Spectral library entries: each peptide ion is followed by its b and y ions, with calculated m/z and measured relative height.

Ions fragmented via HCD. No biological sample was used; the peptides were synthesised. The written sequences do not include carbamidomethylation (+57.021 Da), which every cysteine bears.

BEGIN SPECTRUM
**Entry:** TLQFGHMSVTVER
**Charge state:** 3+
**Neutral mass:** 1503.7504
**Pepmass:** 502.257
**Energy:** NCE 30
m/z | INTENSITY | ion
--- | --- | ---
175.119 | 54 | y1
215.139 | 55 | b2
304.162 | 13 | y2
343.198 | 5 | b3
403.230 | 17 | y3
479.742 | 48 | y8^2
504.278 | 57 | y4
508.253 | 34 | y9^2
581.787 | 67 | y10^2
603.346 | 24 | y5
645.817 | 30 | y11^2
690.378 | 100 | y6
702.359 | 19 | y12^2
821.419 | 81 | y7
958.477 | 13 | y8
1015.499 | 28 | y9
1162.567 | 4 | y10
END SPECTRUM

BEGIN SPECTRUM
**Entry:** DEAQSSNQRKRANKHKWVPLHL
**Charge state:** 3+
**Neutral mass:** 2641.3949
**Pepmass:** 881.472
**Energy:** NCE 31
m/z | INTENSITY | ion
--- | --- | ---
245.077 | 7 | b2
269.161 | 100 | y2
316.114 | 3 | b3
382.245 | 5 | y3
479.298 | 48 | y4
578.366 | 5 | y5
650.821 | 2 | b11^2
743.361 | 3 | b13^2
764.445 | 2 | y6
807.409 | 4 | b14^2
892.540 | 2 | y7
939.986 | 7 | b16^2
1033.025 | 7 | b17^2
1082.560 | 25 | b18^2
1131.086 | 4 | b19^2
END SPECTRUM

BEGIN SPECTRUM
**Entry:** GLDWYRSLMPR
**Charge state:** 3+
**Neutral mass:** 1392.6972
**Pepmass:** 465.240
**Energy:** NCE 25
m/z | INTENSITY | ion
--- | --- | ---
171.113 | 8 | b2
175.119 | 1 | y1
272.172 | 1 | y2
286.140 | 2 | b3
380.218 | 2 | y6^2
396.195 | 1 | b6^2
403.212 | 2 | y3
461.750 | 9 | y7^2
472.219 | 1 | b4
496.253 | 1 | b8^2
516.296 | 1 | y4
554.790 | 24 | y8^2
603.328 | 1 | y5
612.303 | 100 | y9^2
668.845 | 1 | y10^2
878.416 | 1 | b7
991.500 | 1 | b8
END SPECTRUM